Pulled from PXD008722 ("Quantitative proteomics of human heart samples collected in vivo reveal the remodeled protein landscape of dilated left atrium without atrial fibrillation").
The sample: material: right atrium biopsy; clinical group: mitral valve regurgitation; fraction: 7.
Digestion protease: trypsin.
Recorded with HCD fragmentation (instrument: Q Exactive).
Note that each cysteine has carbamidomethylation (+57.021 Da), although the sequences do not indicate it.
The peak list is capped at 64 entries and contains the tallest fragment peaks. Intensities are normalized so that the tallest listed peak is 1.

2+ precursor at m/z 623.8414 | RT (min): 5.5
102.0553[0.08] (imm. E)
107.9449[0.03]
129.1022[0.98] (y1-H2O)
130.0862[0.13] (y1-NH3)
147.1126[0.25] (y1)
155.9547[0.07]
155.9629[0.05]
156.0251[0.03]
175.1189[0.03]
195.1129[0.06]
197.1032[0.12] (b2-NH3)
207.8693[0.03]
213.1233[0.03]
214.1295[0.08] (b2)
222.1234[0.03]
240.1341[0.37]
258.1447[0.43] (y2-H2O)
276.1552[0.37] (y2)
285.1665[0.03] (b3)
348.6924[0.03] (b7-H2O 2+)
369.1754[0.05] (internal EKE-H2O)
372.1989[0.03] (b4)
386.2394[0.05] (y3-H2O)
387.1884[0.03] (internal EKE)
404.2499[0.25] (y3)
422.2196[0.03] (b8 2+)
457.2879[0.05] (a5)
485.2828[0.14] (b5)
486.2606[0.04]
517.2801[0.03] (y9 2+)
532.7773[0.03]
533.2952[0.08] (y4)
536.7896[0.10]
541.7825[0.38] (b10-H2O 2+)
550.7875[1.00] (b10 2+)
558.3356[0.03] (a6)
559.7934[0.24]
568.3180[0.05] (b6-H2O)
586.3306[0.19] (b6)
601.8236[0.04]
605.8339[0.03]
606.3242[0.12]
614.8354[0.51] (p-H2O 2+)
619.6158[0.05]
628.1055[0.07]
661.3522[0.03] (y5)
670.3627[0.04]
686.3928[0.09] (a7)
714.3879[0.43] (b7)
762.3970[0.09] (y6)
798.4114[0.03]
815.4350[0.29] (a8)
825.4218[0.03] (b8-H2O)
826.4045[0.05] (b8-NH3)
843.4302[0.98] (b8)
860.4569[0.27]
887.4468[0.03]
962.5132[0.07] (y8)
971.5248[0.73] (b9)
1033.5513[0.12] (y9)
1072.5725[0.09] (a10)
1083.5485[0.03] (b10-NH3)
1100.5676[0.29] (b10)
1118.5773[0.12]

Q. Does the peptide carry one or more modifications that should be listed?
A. None to report.

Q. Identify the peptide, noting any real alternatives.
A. GRASLTQEKEK (0.99)